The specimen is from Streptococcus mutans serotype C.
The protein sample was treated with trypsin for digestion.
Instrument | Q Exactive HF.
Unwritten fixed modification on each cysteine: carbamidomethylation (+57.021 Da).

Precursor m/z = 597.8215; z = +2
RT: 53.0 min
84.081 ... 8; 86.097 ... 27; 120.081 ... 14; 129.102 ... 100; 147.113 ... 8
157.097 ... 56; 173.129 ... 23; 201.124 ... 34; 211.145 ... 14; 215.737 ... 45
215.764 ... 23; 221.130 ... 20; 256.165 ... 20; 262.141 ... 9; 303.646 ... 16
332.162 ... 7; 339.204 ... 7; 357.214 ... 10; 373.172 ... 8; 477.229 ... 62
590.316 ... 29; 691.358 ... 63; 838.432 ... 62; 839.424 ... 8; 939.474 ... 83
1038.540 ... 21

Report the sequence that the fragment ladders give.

The uncharged mass of the precursor at m/z 597.8215 (2+) is 1193.628 Da.

y series, C-terminal end first, starting from the mass of water plus a proton (19.018):
y1 147.113: +128.095 = K
y2 262.141: +115.028 = D
y4 477.229: +215.088 = a gap consistent with N + T, or Q + S
y5 590.316: +113.087 = L/I
y6 691.358: +101.042 = T
y7 838.432: +147.074 = F
y8 939.474: +101.042 = T
y9 1038.540: +99.066 = V
Mass difference, last y ion to MH+: 156.10 = a gap consistent with R, or G + V

b series, read from the N-terminus, beginning at a proton (1.007):
b? 157.097: +156.090 = a gap consistent with R, or G + V
b? 256.165: +99.068 = V
b? 357.214: +101.049 = T

Together the steps give <gap 156.090>VTFTL<gap 215.088>DK, with each open stretch written as its mass. I and L are not distinguished.

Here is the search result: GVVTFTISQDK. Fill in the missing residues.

GV weighs 156.090, for the gap of 156.090.
SQ weighs 215.091, for the gap of 215.088.
Total: 1193.629 Da calculated, 1193.628 Da from the precursor.

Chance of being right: 0.99
Assignments: 129.102 (a2); 939.474 (y8); 691.358 (y6); 838.432 (y7); 477.229 (y4); 157.097 (b2); 201.124 (internal VT); 590.316 (y5); 86.097 (L/I immonium); 173.129 (internal VT-28); 1038.540 (y9); 256.165 (b3); 120.081 (F immonium); 357.214 (b4); 262.141 (y2); 147.113 (y1); 84.081 (K-17 immonium); 373.172 (y3-17); 339.204 (b4-18)